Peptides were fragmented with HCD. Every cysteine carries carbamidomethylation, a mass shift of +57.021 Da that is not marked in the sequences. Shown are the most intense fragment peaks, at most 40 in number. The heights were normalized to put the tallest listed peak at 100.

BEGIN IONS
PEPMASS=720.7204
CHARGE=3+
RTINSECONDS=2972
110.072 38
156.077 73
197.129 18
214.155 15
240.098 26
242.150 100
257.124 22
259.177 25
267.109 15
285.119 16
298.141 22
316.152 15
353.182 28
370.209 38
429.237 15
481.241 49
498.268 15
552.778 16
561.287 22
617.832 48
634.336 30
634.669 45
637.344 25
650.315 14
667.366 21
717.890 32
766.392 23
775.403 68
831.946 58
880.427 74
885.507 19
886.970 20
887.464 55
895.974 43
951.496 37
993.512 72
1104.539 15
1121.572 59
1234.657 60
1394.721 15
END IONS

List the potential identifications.
AGLQQLDTVLQLNERPVEH (prob. 0.99)

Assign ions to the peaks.
- imm. H, 110.072
- y(1), 156.077
- internal PV, 197.129
- a(3), 214.155
- b(3), 242.150
- internal QQ, 257.124
- y(2)-H2O, 267.109
- y(2), 285.119
- internal DTV-H2O, 298.141
- internal DTV, 316.152
- b(4)-NH3, 353.182
- b(4), 370.209
- internal LDTV, 429.237
- y(4), 481.241
- b(5), 498.268
- y(9)-NH3^2, 552.778
- y(9)^2, 561.287
- y(10)^2, 617.832
- y(5), 637.344
- y(11)^2, 667.366
- y(12)^2, 717.890
- y(6), 766.392
- y(13)^2, 775.403
- y(14)^2, 831.946
- y(7), 880.427
- y(15)-H2O^2, 886.970
- y(15)-NH3^2, 887.464
- y(15)^2, 895.974
- y(16)-NH3^2, 951.496
- y(8), 993.512
- y(9)-NH3, 1104.539
- y(9), 1121.572
- y(10), 1234.657

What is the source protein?
Regulator of G-protein signaling 3 (RGS3, P49796), residues 333 to 351.

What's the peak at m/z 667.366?
Peak m/z 667.366 -> y(11)^2: the last 11 residues (VLQLNERPVEH), charge 2+.

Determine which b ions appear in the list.
b3, b4 and b5.